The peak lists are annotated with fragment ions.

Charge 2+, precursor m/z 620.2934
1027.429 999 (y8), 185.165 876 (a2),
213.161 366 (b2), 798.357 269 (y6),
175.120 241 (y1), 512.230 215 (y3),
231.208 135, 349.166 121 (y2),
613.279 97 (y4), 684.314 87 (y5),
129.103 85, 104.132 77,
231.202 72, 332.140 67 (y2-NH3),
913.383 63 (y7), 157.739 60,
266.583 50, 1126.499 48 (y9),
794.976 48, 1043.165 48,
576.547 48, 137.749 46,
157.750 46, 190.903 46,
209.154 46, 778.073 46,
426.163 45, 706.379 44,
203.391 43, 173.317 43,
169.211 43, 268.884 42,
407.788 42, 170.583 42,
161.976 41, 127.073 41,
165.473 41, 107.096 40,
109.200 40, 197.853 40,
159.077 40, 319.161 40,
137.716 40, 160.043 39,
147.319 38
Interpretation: IVNDNATYC[Propionamide]R (90%)
Modifications: propionamide on C9; Precursor mass error: +0.7 ppm; Share of listed intensity explained: 68%; Bonds covered: 9 of 9; Protein's organism: Mus musculus; Precursor neutral mass: 1238.572 Da

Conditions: The sample comes from Mus musculus. Protease: trypsin. For these measurements the instrument was Q Exactive HF. The peak lists were processed by MaxQuant, which moves fragments of known charge to their 1+ m/z.